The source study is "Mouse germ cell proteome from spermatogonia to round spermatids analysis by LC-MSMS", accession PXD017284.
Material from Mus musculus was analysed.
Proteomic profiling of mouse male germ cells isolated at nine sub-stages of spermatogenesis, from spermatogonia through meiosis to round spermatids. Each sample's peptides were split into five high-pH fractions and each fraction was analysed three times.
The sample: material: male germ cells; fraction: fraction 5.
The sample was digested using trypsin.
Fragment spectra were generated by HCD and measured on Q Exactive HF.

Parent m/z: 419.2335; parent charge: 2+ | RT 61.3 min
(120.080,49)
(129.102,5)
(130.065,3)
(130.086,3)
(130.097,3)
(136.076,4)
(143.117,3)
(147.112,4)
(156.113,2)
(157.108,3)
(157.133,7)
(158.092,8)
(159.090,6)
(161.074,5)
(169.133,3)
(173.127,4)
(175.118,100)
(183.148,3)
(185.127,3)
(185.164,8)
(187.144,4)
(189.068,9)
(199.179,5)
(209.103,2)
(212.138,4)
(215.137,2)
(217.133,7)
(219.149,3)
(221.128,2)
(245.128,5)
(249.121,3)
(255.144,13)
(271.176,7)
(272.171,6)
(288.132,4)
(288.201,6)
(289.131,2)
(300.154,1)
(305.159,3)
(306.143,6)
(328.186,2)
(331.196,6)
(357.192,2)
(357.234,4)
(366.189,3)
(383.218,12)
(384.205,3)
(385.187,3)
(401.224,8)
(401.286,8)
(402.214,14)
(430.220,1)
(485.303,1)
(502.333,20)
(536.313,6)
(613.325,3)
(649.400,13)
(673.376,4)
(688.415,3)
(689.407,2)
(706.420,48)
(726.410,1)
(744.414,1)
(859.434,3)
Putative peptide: MGFTILR (0.99)
Chemical formula: C38H64N10O9S; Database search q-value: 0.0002; Organism: Mus musculus; Neutral mass: 836.452 Da; Residues whose order the peaks leave open: none
Labelled peaks: 120.080 (imm. F) | 157.108 (y1-H2O) | 158.092 (y1-NH3) | 161.074 (a2) | 175.118 (y1) | 187.144 (internal TI-CO) | 189.068 (b2) | 215.137 (internal TI) | 221.128 (internal FT-CO) | 249.121 (internal FT) | 271.176 (y2-NH3) | 288.132 (internal GFT-H2O) | 288.201 (y2) | 306.143 (internal GFT) | 401.286 (y3) | 485.303 (y4-NH3) | 502.333 (y4) | 649.400 (y5) | 688.415 (y6-H2O) | 706.420 (y6)